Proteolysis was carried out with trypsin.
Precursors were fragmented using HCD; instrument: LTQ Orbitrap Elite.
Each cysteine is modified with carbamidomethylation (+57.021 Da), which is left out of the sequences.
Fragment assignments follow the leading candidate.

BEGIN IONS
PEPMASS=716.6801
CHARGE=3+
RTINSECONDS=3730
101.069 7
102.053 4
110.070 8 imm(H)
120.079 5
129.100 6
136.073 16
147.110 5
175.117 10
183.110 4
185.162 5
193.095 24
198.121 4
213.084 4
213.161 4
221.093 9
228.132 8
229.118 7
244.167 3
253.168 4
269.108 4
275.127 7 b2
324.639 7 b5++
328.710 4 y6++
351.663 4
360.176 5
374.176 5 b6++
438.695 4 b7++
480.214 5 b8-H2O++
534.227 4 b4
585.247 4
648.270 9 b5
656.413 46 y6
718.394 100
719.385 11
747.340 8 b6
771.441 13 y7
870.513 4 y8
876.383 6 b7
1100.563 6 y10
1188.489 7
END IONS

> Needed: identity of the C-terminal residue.
That is arginine (R).

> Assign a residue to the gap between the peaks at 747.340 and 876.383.
For a gap of 129.043, the match is glutamate (E), with residue mass 129.043.

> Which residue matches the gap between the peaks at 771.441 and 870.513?
With a residue mass of 99.068, valine (V) matches the gap of 99.072.

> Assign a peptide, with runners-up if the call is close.
HHMQNVETADDVDPSIIAR
Confidence: confident

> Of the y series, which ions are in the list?
y6, y7, y8 and y10.

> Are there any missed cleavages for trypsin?
None.